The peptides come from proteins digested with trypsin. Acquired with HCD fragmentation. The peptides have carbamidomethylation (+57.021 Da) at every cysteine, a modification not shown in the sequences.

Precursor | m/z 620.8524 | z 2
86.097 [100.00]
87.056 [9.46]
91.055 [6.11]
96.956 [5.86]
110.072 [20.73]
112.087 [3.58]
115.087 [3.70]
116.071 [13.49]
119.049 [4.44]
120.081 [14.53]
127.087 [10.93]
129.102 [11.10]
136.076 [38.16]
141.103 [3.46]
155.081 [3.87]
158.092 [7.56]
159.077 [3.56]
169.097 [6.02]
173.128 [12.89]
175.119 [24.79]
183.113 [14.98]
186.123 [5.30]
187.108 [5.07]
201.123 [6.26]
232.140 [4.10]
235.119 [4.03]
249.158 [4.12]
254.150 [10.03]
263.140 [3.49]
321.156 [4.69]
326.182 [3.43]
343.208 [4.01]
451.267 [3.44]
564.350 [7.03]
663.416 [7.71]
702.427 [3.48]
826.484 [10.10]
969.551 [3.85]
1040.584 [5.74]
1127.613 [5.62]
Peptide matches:
1. LSAE[Methyl]YVLLYR (90%)
PTMs: methylation on E4; Theoretical neutral mass: 1239.6863 Da; Precursor error: +3.2 ppm; Explained intensity: 65%; Measured neutral mass: 1239.690 Da
Labelled peaks: 175.119 y1 +R, 451.267 y3 +LY, 564.350 y4 +L, 663.416 y5 +V, 826.484 y6 +Y, 969.551 y7 +E[Methyl], 1040.584 y8 +A, 1127.613 y9 +S, 201.123 b2 +LS, 158.092 y1-NH3, 321.156 y2-NH3, 183.113 b2-H2O, 254.150 b3-H2O, 173.128 a2, 159.077 SA internal, 263.140 YV internal, 86.097 imm. L/I, 112.087 imm. R-NH3, 136.076 imm. Y